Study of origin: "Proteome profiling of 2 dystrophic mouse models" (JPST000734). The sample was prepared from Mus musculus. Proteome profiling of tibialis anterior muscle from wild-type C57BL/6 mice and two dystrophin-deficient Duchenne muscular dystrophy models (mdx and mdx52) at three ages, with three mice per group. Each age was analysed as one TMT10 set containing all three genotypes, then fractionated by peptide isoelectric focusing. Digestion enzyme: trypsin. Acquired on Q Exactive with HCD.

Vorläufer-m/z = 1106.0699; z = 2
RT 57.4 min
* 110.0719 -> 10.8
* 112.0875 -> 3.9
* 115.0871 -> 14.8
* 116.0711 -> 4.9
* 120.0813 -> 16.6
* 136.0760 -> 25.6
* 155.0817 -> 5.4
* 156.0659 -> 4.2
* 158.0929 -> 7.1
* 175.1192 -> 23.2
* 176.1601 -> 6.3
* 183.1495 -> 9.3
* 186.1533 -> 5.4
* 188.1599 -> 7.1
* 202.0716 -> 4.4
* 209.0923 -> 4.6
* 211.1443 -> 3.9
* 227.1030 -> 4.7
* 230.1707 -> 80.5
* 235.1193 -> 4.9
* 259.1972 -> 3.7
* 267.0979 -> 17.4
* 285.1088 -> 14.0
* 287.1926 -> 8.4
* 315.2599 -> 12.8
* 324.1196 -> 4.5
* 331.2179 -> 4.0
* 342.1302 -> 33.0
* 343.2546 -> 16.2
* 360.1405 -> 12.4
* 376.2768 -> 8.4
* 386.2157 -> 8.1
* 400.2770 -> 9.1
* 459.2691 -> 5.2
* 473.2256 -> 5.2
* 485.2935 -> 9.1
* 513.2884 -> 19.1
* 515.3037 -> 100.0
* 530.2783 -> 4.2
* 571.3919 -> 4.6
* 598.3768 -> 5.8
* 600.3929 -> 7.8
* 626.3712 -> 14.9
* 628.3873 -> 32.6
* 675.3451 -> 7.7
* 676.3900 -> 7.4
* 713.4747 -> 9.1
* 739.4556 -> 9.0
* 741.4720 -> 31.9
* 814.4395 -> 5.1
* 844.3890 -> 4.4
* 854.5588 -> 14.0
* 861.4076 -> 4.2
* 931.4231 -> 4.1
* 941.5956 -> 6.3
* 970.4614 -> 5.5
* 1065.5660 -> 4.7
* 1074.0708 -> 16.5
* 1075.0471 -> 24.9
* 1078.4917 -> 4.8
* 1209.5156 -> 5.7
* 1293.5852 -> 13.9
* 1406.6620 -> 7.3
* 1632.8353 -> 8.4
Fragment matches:
immonium R-NH3 112.0875
immonium F 120.0813
y1-NH3+ 158.0929
y1+ 175.1192
whole tag 230.1707
a1+ 315.2599
b1+ 343.2546
y3-CH4SO+ 386.2157
b2+ 400.2770
b3+ 515.3037
a4+ 600.3929
b4+ 628.3873
a5+ 713.4747
b5+ 741.4720
y8-CH4SO+ 844.3890
b6+ 854.5588
y9-CH4SO+ 931.4231
b7+ 941.5956
prec-CH4SO++ 1074.0708
y10-CH4SO+ 1078.4917
y12-CH4SO+ 1293.5852
y13-CH4SO+ 1406.6620
y15-CH4SO+ 1632.8353
ID: (tmt)-LGDLLISQFSGSNAEQM(ox)R (0.90)
Calculated mass: 2210.1204 Da; Precursor error: +2.2 ppm; Bonds covered: 8 of 17; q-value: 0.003; From protein: Rho guanine nucleotide exchange factor 2 (Arhgef2, Q60875); Residues: 319-336; Precursor neutral mass: 2210.125 Da; Order not shown by the fragments: Q8-M17